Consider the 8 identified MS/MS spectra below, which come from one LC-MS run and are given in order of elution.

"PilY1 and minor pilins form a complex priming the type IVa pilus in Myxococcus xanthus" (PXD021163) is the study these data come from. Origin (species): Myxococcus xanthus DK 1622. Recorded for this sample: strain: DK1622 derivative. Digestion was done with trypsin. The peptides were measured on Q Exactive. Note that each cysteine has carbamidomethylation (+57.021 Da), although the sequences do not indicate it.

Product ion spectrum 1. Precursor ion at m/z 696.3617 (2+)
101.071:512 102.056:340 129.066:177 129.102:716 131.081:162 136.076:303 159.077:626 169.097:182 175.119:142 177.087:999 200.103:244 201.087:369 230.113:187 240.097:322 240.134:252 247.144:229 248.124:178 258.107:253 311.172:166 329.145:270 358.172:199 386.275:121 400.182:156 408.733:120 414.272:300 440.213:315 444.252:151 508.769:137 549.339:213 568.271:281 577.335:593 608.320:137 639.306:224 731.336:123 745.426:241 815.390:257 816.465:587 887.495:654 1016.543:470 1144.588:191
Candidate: KVSVYPAAAEQASA [99%]
Ion assignments: [(101.071, "imm Q"), (102.056, "imm E"), (136.076, "imm Y"), (159.077, "y2-H2O"), (169.097, "int(PA)"), (177.087, "y2"), (200.103, "int(QA)"), (201.087, "int(AE)"), (230.113, "y3-H2O"), (240.097, "int(EQ-H2O)"), (240.134, "int(PAA)"), (248.124, "y3"), (258.107, "int(EQ)"), (311.172, "int(PAAA)"), (329.145, "int(AEQ)"), (358.172, "y4-H2O"), (386.275, "a4"), (400.182, "int(AAEQ)"), (408.733, "b8^2+"), (414.272, "b4"), (440.213, "int(PAAAE)"), (444.252, "b9^2+"), (508.769, "b10^2+"), (549.339, "a5"), (568.271, "int(PAAAEQ)"), (577.335, "b5"), (608.320, "b12^2+"), (745.426, "b7"), (815.390, "y9"), (816.465, "b8"), (887.495, "b9"), (1016.543, "b10"), (1144.588, "b11")]

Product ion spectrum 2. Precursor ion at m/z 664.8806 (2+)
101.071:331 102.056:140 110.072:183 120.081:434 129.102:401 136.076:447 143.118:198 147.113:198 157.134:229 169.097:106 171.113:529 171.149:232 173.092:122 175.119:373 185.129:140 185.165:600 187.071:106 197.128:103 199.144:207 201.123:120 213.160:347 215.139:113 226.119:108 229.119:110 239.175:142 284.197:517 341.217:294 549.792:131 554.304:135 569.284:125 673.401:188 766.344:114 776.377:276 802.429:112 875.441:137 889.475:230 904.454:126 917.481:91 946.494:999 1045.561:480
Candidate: VAIVGSEQASVLR [99%]
Ion assignments: [(101.071, "imm Q"), (102.056, "imm E"), (143.118, "a2"), (171.113, "b2"), (175.119, "y1"), (284.197, "b3"), (341.217, "int(AIVG)"), (673.401, "y6"), (889.475, "y8"), (946.494, "y9"), (1045.561, "y10")]

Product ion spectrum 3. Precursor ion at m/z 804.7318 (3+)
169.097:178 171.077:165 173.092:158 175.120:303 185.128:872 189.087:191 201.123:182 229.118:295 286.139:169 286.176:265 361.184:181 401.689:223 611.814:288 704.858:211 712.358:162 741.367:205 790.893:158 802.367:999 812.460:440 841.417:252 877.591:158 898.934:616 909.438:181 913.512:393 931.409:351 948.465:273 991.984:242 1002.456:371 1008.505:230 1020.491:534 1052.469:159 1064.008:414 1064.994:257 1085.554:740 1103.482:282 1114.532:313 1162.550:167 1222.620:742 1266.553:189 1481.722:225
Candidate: LATSGSVDTVCVHGDTPGAVELAR [99%]
Ion assignments: [(171.077, "int(TS-H2O)"), (173.092, "int(AT)"), (175.120, "y1"), (185.128, "b2"), (189.087, "int(TS)"), (201.123, "int(TV)"), (229.118, "int(VE)"), (286.176, "b3"), (611.814, "y12^2+"), (741.367, "y14^2+"), (790.893, "y15^2+"), (812.460, "y8"), (841.417, "y16^2+"), (898.934, "y17^2+"), (913.512, "y9"), (948.465, "y18^2+"), (991.984, "y19^2+"), (1020.491, "y20^2+"), (1064.008, "y21^2+"), (1085.554, "y11"), (1114.532, "y22^2+"), (1222.620, "y12"), (1481.722, "y14")]

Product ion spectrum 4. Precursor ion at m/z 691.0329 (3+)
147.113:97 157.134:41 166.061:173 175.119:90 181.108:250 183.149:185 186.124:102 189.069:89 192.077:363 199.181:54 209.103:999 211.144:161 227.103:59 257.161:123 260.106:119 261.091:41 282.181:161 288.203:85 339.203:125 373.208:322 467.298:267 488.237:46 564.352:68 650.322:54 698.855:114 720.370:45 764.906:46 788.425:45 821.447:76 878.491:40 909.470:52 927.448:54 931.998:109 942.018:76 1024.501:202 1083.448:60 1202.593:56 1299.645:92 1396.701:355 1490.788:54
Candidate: AHPLAGKPPPEDFLIDPEK [90%]
Ion assignments: [(147.113, "y1"), (181.108, "a2"), (183.149, "int(PL-CO)"), (186.124, "int(GK)"), (209.103, "b2"), (211.144, "int(PL)"), (227.103, "int(PE)"), (257.161, "int(AGK)"), (282.181, "int(PLA)"), (339.203, "int(PLAG)"), (373.208, "y3"), (467.298, "int(PLAGK)"), (488.237, "y4"), (564.352, "int(PLAGKP)"), (650.322, "y11^2+"), (698.855, "y12^2+"), (931.998, "y17^2+"), (1202.593, "y10"), (1299.645, "y11"), (1396.701, "y12")]

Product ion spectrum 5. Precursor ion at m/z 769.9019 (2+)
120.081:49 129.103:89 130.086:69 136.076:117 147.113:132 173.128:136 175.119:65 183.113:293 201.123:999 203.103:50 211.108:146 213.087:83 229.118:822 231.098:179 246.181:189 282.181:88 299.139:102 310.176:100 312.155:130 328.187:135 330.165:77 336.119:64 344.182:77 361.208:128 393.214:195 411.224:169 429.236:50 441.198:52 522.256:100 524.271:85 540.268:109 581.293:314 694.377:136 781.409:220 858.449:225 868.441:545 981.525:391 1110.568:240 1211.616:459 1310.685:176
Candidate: EVVTELSSLGYDVK [99%]
Ion assignments: [(129.103, "y1-H2O"), (130.086, "y1-NH3"), (136.076, "imm Y"), (147.113, "y1"), (201.123, "a2"), (203.103, "int(TE-CO)"), (211.108, "b2-H2O"), (213.087, "int(TE-H2O)"), (229.118, "b2"), (231.098, "int(TE)"), (246.181, "y2"), (310.176, "b3-H2O"), (312.155, "int(VTE-H2O)"), (328.187, "b3"), (330.165, "int(VTE)"), (336.119, "int(GYD)"), (344.182, "y3-NH3"), (361.208, "y3"), (411.224, "b4-H2O"), (429.236, "b4"), (524.271, "y4"), (540.268, "b5-H2O"), (581.293, "y5"), (694.377, "y6"), (781.409, "y7"), (868.441, "y8"), (981.525, "y9"), (1110.568, "y10"), (1211.616, "y11"), (1310.685, "y12")]

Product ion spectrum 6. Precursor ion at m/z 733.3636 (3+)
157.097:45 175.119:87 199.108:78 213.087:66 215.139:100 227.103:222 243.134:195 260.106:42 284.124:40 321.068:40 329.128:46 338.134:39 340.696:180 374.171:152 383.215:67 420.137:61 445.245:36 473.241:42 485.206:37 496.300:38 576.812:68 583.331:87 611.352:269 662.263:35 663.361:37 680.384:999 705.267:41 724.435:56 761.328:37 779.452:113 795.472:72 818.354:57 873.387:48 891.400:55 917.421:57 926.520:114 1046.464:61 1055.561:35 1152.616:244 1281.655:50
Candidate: IEVCCVGVEPEFVPSIAHR [99%]
Ion assignments: [(157.097, "int(VG)"), (175.119, "y1"), (199.108, "int(EP-CO)"), (215.139, "a2"), (227.103, "int(EP)"), (243.134, "b2"), (260.106, "int(VC)"), (321.068, "int(CC)"), (340.696, "y6^2+"), (374.171, "int(PEF)"), (383.215, "y3"), (420.137, "int(VCC)"), (473.241, "int(PEFV)"), (496.300, "y4"), (576.812, "y10^2+"), (583.331, "y5"), (662.263, "b5"), (663.361, "y6-NH3"), (680.384, "y6"), (761.328, "b6"), (779.452, "y7"), (818.354, "b7"), (917.421, "b8"), (926.520, "y8"), (1046.464, "b9"), (1055.561, "y9"), (1152.616, "y10"), (1281.655, "y11")]
Likely also present: FVHFDSSAPDAASAALPPELR, charge 3, m/z 733.37; its peaks: y5 611.352, y6 724.435, y7 795.472, b8 891.400

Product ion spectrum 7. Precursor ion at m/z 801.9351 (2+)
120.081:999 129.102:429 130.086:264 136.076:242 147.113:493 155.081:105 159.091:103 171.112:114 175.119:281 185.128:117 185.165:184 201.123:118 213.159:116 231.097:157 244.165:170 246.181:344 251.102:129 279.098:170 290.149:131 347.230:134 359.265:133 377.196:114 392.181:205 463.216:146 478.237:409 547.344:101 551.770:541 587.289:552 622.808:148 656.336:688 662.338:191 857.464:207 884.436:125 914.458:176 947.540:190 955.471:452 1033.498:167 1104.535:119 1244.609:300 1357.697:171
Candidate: RLEAADPMAFAALVK [99%]
Ion assignments: [(120.081, "imm F"), (129.102, "y1-H2O"), (130.086, "y1-NH3"), (147.113, "y1"), (185.128, "int(AL)"), (185.165, "int(LV-CO)"), (213.159, "int(LV)"), (246.181, "y2"), (290.149, "int(AFA)"), (359.265, "y3"), (377.196, "b7^2+"), (478.237, "b9^2+"), (551.770, "b10^2+"), (587.289, "b11^2+"), (622.808, "b12^2+"), (656.336, "b6"), (884.436, "b8"), (947.540, "y9"), (955.471, "b9"), (1244.609, "b12"), (1357.697, "b13")]

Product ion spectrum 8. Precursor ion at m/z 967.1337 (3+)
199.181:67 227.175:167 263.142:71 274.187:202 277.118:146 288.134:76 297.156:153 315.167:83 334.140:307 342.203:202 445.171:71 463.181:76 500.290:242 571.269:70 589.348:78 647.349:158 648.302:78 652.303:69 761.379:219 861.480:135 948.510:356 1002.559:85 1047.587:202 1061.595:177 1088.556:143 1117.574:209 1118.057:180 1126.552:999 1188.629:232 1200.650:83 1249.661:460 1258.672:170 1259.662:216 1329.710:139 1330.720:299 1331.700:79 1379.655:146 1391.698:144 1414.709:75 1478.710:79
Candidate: EGFEGKPPDLNDWTDHLSTLFPEVR [90%]
Ion assignments: [(274.187, "y2"), (277.118, "int(FE)"), (288.134, "int(WT)"), (297.156, "int(EGK-H2O)"), (315.167, "int(EGK)"), (334.140, "b3"), (445.171, "b4-H2O"), (463.181, "b4"), (647.349, "y5"), (648.302, "b6"), (861.480, "y7"), (948.510, "y8"), (1061.595, "y9"), (1126.552, "y19^2+")]